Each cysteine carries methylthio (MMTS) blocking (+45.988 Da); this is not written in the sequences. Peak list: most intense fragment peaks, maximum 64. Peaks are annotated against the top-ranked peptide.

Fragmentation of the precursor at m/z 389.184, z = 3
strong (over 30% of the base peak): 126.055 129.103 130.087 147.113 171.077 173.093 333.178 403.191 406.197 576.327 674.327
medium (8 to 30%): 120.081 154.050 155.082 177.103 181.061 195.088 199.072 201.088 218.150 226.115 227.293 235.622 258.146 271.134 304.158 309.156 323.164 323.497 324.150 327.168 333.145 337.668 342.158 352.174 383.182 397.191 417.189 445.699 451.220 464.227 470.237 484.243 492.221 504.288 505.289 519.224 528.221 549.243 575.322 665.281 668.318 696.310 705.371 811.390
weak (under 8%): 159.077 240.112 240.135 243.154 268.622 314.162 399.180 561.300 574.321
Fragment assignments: 147.11: y1 +K, 333.18: y3 +GE, 470.24: y4 +H, 235.62: y4^2+, 309.16: y5^2+ +F, 674.33: y6 +G, 337.67: y6^2+, 811.39: y7 +H, 406.20: y7^2+, 304.16: y8^3+ +V, 484.24: y9^2+ +G, 323.16: y9^3+, 352.17: y10^3+ +S, 199.07: b2 +(-18.01)-ES, 492.22: b5 +GVH, 549.24: b6 +G, 696.31: b7 +F, 417.19: b8^2+ +H, 445.70: b9^2+ +G, 129.10: y1-H2O, 130.09: y1-NH3, 258.15: y2-H2O, 397.19: y7-H2O^2+, 181.06: b2-H2O, 171.08: a2, 464.23: a5, 668.32: a7, 383.18: precursor-H2O^3+, 195.09: HG internal, 342.16: HGF internal, 399.18: GFHG internal, 120.08: imm(F), 323.50: y9^3+ iso1
Likeliest peptide: (-18.01)-ESGVHGFHGEK
How sure: 0.75
Neutral mass: 1164.530 Da

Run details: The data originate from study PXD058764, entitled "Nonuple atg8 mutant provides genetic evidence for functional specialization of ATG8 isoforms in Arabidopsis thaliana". The sample is from Arabidopsis thaliana. Recorded for this sample: strain: Col-0; material: seedlings, 7-day-old; extract: streptavidin pull-down of biotinylated proteins, on-bead trypsin digest. The peptides result from digestion with trypsin. Run on Orbitrap Exploris 480, fragmented with HCD.